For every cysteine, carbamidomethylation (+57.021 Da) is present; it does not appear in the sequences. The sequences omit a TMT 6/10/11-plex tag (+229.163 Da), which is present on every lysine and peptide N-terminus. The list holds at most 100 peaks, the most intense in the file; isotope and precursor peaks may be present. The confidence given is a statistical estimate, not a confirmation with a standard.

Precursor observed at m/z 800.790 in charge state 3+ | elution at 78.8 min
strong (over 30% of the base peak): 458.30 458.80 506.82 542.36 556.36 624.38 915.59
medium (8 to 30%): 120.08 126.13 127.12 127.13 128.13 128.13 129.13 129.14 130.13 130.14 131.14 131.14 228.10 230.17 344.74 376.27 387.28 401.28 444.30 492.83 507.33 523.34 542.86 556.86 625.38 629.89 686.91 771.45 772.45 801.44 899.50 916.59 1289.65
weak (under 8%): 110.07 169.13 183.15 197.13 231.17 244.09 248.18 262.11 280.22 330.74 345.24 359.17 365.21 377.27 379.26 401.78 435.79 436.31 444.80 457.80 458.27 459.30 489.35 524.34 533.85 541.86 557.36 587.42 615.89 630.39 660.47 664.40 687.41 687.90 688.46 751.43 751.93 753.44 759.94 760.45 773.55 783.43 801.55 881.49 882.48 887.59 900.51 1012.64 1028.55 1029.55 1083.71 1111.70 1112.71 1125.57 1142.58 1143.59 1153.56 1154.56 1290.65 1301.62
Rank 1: KTLNPVFNEQFTFK (confidence 99%)
Mods: only the fixed ones
Formula: C105[13C]12H181N22[15N]3O28
Share of listed intensity explained: 82%
Cleavages seen: 13 of 13
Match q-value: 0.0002
Protein match: Synaptotagmin-1 (Syt1, P46096)
Position in protein: 200-213
Organism: Mus musculus
What each peak is: b4++ 458.30; b5++ 506.82; b4 915.59; b4++ isotope 458.80; y3 624.38; b6++ 556.36; tag reporter 129.13; tag reporter 130.13; y4 771.45; y2 523.34; cleaved tag 230.17; tag reporter 128.13; y1 376.27; tag reporter 126.13; tag reporter 128.13; tag reporter 127.12; tag reporter 127.13; tag reporter 131.14; b6++ isotope 556.86; tag reporter 131.14; b5++ isotope 507.33; tag reporter 129.14; tag reporter 130.14; b4 isotope 916.59; b8++ 686.91; F immonium 120.08; y5 899.50; y4 isotope 772.45; b7++ 629.89; b3++ 401.28; y3 isotope 625.38; y8 1289.65; b2++ 344.74; b9++ isotope 751.93; y7 1142.58; b8++ isotope 687.41; b9++ 751.43; y5-NH3 882.48; b6 1111.70; b7++ isotope 630.39; b2 688.46; internal-PV-CO 169.13; b3++ isotope 401.78; y8 isotope 1290.65; y6 1028.55; a6 1083.71; y2 isotope 524.34; b1 587.42; a4 887.59; y7 isotope 1143.59; y5 isotope 900.51; a3 773.55; b4++ 2nd isotope 459.30; internal-FN 262.11; b6++ 2nd isotope 557.36; b5 1012.64; y1 isotope 377.27; a2 660.47; y6 isotope 1029.55; internal-PV 197.13; b6 isotope 1112.71; b2++ isotope 345.24; y4-H2O 753.44; internal-NE 244.09; cleaved tag isotope 231.17; y7-NH3 1125.57; y5-H2O 881.49

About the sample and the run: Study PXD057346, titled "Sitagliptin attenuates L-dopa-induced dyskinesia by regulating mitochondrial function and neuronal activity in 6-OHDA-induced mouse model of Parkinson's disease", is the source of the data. Organism(s): Mus musculus. Sample conditions: run type: fraction series; material: striatum; mixed conditions: vehicle + L-dopa and sitagliptin + L-dopa; fraction: fraction 03. Proteolysis was carried out with trypsin. Setup: Orbitrap Exploris 240, HCD.